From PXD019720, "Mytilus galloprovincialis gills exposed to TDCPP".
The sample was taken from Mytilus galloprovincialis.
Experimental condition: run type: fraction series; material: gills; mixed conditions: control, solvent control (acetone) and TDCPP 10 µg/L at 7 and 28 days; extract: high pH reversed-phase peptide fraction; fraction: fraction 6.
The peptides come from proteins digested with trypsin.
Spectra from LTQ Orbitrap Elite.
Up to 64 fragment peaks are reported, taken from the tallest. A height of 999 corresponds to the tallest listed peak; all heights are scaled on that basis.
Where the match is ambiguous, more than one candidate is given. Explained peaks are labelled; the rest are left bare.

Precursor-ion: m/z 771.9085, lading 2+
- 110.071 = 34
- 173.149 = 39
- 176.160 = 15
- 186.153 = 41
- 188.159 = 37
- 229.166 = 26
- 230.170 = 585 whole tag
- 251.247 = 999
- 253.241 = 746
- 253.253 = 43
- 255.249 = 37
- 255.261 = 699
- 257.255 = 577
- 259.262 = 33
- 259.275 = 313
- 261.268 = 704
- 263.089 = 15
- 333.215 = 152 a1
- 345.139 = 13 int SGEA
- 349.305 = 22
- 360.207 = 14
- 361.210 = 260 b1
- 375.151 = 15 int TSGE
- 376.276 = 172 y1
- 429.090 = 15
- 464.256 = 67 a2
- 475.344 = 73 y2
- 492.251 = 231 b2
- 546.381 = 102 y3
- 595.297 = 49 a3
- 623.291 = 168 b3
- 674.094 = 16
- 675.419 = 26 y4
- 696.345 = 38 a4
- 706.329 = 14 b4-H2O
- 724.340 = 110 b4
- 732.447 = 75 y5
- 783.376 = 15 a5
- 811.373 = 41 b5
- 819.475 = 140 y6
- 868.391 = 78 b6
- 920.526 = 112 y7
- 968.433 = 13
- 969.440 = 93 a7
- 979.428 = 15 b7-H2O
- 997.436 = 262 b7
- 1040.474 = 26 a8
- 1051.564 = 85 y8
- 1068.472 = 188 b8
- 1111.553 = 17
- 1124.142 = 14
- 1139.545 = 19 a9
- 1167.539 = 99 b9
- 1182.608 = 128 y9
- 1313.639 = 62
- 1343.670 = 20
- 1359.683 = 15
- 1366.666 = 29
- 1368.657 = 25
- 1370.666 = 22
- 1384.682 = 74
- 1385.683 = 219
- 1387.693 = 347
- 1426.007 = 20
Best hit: (+229.16)-MMMTSGEAVK(+229.16) - 99%
Modified residues: a TMT 6/10/11-plex tag on the N-terminus and a TMT 6/10/11-plex tag on K10; Calculated mass: 1541.8021 Da; Error: +0.2 ppm; Share of listed intensity explained: 39%; Cleavages seen: 9 of 9; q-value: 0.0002; From protein: ADP/ATP translocase (MGAL_10B012675, A0A8B6GV47); Position in protein: 237-246; Species: Mytilus galloprovincialis; Order taken from the database: none